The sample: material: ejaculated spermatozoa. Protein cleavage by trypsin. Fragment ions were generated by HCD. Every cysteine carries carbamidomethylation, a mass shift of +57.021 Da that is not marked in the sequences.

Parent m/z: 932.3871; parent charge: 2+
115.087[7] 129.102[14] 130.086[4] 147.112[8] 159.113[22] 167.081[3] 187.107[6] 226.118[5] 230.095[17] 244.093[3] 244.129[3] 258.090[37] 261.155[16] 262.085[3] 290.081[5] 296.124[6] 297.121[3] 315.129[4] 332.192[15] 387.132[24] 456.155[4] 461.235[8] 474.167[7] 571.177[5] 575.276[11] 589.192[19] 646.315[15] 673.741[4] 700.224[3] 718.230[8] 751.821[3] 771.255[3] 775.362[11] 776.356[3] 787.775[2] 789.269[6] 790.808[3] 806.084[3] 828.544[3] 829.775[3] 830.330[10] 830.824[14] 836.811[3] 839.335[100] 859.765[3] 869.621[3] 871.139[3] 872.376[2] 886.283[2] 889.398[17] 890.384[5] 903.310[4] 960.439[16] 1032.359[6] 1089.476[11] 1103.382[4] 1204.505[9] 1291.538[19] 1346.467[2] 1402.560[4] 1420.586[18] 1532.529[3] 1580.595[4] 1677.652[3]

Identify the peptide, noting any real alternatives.
SVPCESN(deam)EANEANEANK (confidence 99%)

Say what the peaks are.
129.102 = y1-H2O, 130.086 = y1-NH3, 147.112 = y1, 159.113 = a2, 187.107 = b2, 230.095 = int(PC-CO), 244.093 = int(NE), 244.129 = y2-NH3, 258.090 = int(PC), 261.155 = y2, 262.085 = int(CE-CO), 290.081 = int(CE), 297.121 = int(EAN-H2O), 315.129 = int(EAN), 332.192 = y3, 387.132 = int(PCE), 461.235 = y4, 474.167 = int(PCES), 575.276 = y5, 589.192 = int(PCESN(deam)), 646.315 = y6, 718.230 = int(PCESN(deam)E), 775.362 = y7, 790.808 = y14++, 830.330 = y15-H2O++, 830.824 = y15-NH3++, 839.335 = y15++, 872.376 = y8-NH3, 889.398 = y8, 960.439 = y9, 1089.476 = y10, 1204.505 = y11, 1291.538 = y12, 1402.560 = y13-H2O, 1420.586 = y13, 1580.595 = y14, 1677.652 = y15

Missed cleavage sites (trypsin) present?
None.

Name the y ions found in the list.
y1, y2, y3, y4, y5, y6, y7, y8, y9, y10, y11, y12, y13, y14 and y15.